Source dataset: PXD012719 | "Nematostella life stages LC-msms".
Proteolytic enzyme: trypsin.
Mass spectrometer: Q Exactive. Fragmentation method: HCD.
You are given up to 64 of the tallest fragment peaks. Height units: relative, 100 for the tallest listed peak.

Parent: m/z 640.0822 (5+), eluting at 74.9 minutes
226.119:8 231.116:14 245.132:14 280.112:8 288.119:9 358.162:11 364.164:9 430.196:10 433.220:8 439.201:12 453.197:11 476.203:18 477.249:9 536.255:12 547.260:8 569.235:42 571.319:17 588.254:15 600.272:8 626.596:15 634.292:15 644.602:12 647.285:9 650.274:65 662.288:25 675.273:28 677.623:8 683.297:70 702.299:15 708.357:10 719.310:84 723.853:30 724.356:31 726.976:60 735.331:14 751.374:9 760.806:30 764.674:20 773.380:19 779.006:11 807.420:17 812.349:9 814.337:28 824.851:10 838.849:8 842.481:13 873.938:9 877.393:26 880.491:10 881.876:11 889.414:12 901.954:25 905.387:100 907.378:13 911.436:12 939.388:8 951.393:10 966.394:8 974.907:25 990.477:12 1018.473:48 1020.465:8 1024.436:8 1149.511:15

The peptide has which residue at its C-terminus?
K, lysine.

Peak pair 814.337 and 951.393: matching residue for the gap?
The peaks are 137.056 apart, matching histidine (H) with residue mass 137.059.

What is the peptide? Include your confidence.
RFENDGWLMVADNKGNPDGEHYDATC(cam)GK 0.99

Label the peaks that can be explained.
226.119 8 n/a
231.116 14 internal MV
245.132 14 internal LM
280.112 8 n/a
288.119 9 internal DAT
358.162 11 n/a
364.164 9 y3
430.196 10 n/a
433.220 8 b3
439.201 12 n/a
453.197 11 b7^2
476.203 18 y8^2
477.249 9 n/a
536.255 12 y5
547.260 8 b4
569.235 42 y10^2
571.319 17 n/a
588.254 15 y16^3
600.272 8 n/a
626.596 15 y17^3
634.292 15 a5
644.602 12 n/a
647.285 9 n/a
650.274 65 y18^3
662.288 25 b5
675.273 28 y12^2
677.623 8 n/a
683.297 70 y19^3
702.299 15 n/a
708.357 10 n/a
719.310 84 b6
723.853 30 n/a
724.356 31 n/a
726.976 60 y20^3
735.331 14 n/a
751.374 9 n/a
760.806 30 y14^2
764.674 20 y21^3
773.380 19 n/a
779.006 11 n/a
807.420 17 n/a
812.349 9 n/a
814.337 28 y7
824.851 10 y15^2
838.849 8 n/a
842.481 13 n/a
873.938 9 n/a
877.393 26 a7
880.491 10 n/a
881.876 11 y16^2
889.414 12 n/a
901.954 25 n/a
905.387 100 b7
907.378 13 n/a
911.436 12 n/a
939.388 8 y17^2
951.393 10 y8
966.394 8 y18-17^2
974.907 25 y18^2
990.477 12 a8
1018.473 48 b8
1020.465 8 n/a
1024.436 8 y19^2
1149.511 15 b9

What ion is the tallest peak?
m/z 905.387 corresponds to b7, i.e. the first 7 residues (RFENDGW), charge 1+.